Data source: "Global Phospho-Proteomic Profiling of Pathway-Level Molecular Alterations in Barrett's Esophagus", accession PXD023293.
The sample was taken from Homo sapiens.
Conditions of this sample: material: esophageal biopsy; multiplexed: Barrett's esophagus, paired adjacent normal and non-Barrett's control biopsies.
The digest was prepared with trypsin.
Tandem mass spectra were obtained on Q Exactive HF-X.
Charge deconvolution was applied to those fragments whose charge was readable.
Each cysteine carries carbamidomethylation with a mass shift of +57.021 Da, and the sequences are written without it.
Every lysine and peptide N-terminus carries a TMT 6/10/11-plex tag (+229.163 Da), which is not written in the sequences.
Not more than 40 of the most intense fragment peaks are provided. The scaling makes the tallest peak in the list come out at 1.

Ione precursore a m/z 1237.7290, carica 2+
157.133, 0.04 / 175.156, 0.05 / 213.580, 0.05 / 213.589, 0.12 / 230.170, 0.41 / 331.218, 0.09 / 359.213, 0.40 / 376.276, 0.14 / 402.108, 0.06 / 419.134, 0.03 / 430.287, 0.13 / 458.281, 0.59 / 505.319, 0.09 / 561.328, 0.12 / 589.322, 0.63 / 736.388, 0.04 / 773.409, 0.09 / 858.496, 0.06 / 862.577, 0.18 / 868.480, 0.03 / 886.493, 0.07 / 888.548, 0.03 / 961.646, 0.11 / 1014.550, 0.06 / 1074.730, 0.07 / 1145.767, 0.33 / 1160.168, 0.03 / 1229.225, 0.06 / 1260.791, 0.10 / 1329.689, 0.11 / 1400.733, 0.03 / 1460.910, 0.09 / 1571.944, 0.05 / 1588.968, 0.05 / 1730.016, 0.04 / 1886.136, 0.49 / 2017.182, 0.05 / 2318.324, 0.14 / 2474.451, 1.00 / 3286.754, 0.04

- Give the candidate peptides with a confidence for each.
    EVMPSIQSLDALVKEK [0.99]

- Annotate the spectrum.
  376.276: y1 | 505.319: y2 | 862.577: y3 | 961.646: y4 | 1074.730: y5 | 1145.767: y6 | 1260.791: y7 | 1460.910: y9 | 1588.968: y10 | 1886.136: y13 | 2017.182: y14 | 359.213: b1 | 458.281: b2 | 589.322: b3 | 773.409: b5 | 886.493: b6 | 1014.550: b7 | 1329.689: b10 | 1400.733: b11 | 1571.944: y10-NH3 | 868.480: b6-H2O | 331.218: a1 | 430.287: a2 | 561.328: a3 | 858.496: a6 | 1229.225: prec-NH3 2+ | 2474.451: prec | 230.170: intact tag

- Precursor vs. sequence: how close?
  Theory gives m/z 1237.7290; the error is then 0.0 ppm.

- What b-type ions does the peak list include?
  b1, b2, b3, b5, b6, b7, b10 and b11.